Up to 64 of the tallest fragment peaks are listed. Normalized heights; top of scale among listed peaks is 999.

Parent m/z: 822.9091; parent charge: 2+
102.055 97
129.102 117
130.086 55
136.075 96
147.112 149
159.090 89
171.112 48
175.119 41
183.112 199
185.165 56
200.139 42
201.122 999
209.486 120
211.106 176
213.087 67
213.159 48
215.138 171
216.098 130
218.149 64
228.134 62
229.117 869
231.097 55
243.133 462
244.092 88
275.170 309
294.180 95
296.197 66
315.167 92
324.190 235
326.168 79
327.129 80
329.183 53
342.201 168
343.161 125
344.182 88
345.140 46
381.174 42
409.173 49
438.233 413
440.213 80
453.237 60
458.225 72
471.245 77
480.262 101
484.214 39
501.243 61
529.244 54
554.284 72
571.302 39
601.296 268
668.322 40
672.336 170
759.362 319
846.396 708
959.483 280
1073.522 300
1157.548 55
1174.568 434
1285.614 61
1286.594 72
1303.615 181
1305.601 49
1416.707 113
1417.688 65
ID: EVLETNLSSAYYGAK 0.99
Elemental formula: C73H113N17O26; Calculated monoisotopic mass: 1643.8043 Da; Share of listed intensity explained: 85%; Measured neutral mass: 1643.804 Da; Order not fixed by the main ion series: E1-V2
Fragment assignments: 147.112 [y1], 218.149 [y2], 275.170 [y3], 438.233 [y4], 601.296 [y5], 672.336 [y6], 759.362 [y7], 846.396 [y8], 959.483 [y9], 1073.522 [y10], 1174.568 [y11], 1303.615 [y12], 1416.707 [y13], 229.117 [b2], 342.201 [b3], 471.245 [b4], 129.102 [y1-H2O], 130.086 [y1-NH3], 200.139 [y2-H2O], 1157.548 [y11-NH3], 1286.594 [y12-NH3], 211.106 [b2-H2O], 324.190 [b3-H2O], 453.237 [b4-H2O], 554.284 [b5-H2O], 668.322 [b6-H2O], 102.055 [a1], 201.122 [a2], 185.165 [internal-VL-CO], 213.087 [internal-ET-H2O], 213.159 [internal-VL], 215.138 [internal-LE-CO], 216.098 [internal-TN], 228.134 [internal-NL], 231.097 [internal-ET], 243.133 [internal-LE], 315.167 [internal-NLS], 326.168 [internal-LET-H2O], 327.129 [internal-ETN-H2O], 329.183 [internal-TNL], 344.182 [internal-LET], 345.140 [internal-ETN], 409.173 [internal-SSAY], 458.225 [internal-LETN], 136.075 [immonium Y]

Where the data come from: Protease used: trypsin. The data come from Q Exactive HF-X.